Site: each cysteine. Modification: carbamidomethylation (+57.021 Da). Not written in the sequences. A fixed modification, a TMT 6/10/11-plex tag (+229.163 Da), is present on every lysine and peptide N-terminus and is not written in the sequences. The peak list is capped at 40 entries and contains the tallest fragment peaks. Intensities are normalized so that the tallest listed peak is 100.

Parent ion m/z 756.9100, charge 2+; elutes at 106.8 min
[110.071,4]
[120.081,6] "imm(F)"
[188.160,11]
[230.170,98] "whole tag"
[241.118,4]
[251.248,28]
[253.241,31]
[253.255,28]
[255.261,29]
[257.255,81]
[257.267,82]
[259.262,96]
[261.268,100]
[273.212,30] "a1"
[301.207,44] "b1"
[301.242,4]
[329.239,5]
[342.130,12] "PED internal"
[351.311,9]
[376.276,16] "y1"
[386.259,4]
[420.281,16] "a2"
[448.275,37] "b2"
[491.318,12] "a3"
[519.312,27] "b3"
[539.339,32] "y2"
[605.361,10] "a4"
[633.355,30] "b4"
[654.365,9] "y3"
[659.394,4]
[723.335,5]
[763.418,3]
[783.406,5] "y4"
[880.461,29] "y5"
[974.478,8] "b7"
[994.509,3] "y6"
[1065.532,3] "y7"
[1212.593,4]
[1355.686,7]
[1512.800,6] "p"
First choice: AFANPEDYK
Conf.: secure
Chemical formula: C64[13C]8H107N13[15N]2O20
Precursor error: +1.9 ppm
Matched intensity: 45%
Bonds covered: 8 of 8
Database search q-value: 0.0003
Organism: Mytilus galloprovincialis
Neutral mass: 1511.805 Da
Stretches of unproven order: none

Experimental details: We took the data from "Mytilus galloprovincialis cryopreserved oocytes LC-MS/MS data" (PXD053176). This sample is of Mytilus galloprovincialis origin. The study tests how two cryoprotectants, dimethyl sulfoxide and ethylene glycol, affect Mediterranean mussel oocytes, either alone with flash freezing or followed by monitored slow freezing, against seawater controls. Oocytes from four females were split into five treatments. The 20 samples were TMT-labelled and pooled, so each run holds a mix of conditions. The sample: material: oocytes; multiplexed conditions: seawater control, DMSO 1.5 M, ethylene glycol 1.5 M, each cryoprotectant with flash freezing or monitored slow freezing; fraction: 4. Proteins were proteolysed with trypsin. Source instrument: LTQ Orbitrap Elite.